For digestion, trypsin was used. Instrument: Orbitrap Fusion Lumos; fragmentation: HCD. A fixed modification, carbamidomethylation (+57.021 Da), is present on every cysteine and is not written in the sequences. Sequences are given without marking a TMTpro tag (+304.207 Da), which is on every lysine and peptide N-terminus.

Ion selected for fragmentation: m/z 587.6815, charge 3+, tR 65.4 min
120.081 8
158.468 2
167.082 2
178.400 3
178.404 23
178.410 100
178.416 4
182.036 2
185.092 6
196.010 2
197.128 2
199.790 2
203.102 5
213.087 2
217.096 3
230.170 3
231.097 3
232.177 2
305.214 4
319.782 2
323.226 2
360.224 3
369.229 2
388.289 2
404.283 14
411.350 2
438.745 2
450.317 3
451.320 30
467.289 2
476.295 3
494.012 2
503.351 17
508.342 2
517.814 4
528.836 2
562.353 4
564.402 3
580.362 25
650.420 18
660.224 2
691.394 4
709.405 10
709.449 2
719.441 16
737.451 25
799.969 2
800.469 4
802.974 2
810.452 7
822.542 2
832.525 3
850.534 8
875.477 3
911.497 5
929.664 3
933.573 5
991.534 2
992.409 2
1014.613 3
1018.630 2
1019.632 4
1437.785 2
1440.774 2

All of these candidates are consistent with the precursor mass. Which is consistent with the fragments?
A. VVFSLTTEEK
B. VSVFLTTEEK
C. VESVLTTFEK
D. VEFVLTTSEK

Candidate A.

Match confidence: 0.99
Peak labels: 451.320: y1, 737.451: b4, 580.362: y2, 650.420: b3, 503.351: b2, 719.441: b4-H2O, 404.283: b1, 709.405: y3, 850.534: b5, 120.081: immonium F, 810.452: y4, 185.092: int. TT-H2O, 203.102: int. TT, 933.573: b6-H2O, 911.497: y5, 562.353: y2-H2O, 305.214: whole tag, 691.394: y3-H2O, 231.097: int. TE, 832.525: b5-H2O, 822.542: a5, 213.087: int. TE-H2O